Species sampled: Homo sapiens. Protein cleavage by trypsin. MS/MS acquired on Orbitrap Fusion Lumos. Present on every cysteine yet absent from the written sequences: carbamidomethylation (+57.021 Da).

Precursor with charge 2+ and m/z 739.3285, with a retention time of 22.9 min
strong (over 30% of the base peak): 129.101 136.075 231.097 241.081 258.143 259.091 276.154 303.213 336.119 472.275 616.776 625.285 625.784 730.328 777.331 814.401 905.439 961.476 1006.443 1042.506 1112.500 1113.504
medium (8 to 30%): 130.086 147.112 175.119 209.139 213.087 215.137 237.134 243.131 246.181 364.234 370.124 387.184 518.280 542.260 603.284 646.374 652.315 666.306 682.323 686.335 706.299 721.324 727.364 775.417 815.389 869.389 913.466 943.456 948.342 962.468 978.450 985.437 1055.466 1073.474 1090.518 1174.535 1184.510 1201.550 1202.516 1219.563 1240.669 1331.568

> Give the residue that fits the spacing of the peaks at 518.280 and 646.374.
Delta = 128.094; match: lysine (K) (residue mass 128.095).

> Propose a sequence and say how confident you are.
EEEEGEEKLEEK [very strong]

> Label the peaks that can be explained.
y1-H2O 129.101
y1-NH3 130.086
y1 147.112
a2 231.097
b2-H2O 241.081
y2-H2O 258.143
b2 259.091
y2 276.154
b3-H2O 370.124
y3-H2O 387.184
y4 518.280
y5 646.374
prec-H2O²⁺ 730.328
y6 775.417
y8-H2O 943.456
y8 961.476
b9 1073.474
y9 1090.518
y10-H2O 1201.550
b10 1202.516
y10 1219.563

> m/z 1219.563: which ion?
That's y10 at m/z 1219.563, in other words the last 10 residues (EEGEEKLEEK), charge 1+.

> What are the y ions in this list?
y1, y2, y4, y5, y6, y8, y9 and y10.

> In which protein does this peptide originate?
Calnexin (CANX, P27824), residues 540 to 551.